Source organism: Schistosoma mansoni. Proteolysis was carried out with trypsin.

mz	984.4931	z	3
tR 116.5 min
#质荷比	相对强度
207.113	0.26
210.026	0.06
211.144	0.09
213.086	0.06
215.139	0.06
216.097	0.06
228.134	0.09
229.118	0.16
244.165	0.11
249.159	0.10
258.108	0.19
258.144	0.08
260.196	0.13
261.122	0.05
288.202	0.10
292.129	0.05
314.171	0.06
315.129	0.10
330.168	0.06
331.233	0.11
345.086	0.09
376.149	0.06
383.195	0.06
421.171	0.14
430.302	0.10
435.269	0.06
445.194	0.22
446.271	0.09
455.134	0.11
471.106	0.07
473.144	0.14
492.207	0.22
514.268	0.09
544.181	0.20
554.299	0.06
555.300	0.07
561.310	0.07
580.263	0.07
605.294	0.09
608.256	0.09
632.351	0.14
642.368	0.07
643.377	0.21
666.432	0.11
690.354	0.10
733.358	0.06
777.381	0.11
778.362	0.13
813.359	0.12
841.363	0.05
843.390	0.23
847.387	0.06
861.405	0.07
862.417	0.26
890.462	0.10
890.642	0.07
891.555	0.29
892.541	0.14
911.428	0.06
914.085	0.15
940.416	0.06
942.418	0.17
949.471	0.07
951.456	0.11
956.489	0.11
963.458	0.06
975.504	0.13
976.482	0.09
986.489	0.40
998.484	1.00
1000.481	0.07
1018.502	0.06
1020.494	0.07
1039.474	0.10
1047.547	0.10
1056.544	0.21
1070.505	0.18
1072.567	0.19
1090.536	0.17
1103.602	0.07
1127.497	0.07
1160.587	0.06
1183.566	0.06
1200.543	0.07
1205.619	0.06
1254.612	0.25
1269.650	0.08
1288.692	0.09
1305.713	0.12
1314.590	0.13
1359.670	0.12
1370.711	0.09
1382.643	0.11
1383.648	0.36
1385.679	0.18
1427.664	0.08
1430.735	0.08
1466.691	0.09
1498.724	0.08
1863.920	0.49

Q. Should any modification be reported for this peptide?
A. Yes, record oxidation on M17.

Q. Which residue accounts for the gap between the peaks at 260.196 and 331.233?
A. Measured gap 71.037 versus residue mass 71.037: a match to alanine (A).

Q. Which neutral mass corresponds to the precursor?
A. 2950.457 Da, which is the difference m/z − 1.00728 multiplied by 3.

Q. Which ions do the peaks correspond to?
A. y2 +IK (260.196), y3 +A (331.233), y4 +V (430.302), y6 +HV (666.432), y8(2+) +PQ (446.271), b3 +AYG (292.129), b4 +E (421.171), b5 +A (492.207), b6 +I (605.294), b8 +KE (862.417), b9 +I (975.504), b10 +D (1090.536), b12 +YE (1382.643), y12-CH4SO (1305.713), a2 (207.113), internal-GEA (258.108), internal-EAI (314.171), internal-ETV (330.168), internal-PQHVV (561.310), internal-PQHVVA (632.351)

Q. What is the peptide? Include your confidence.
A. AYGEAIKEIDYETVTTM(+15.99)EPQHVVAIK [99%]

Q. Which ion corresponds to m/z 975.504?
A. The ion b9 gives the peak at m/z 975.504; it corresponds to the first 9 residues (AYGEAIKEI), charge 1+.

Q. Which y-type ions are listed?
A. y2, y3, y4, y6 and y8.

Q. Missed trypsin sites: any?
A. The enzyme failed to cut after K7, giving a count of 1.

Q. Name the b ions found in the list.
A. b3, b4, b5, b6, b8, b9, b10 and b12.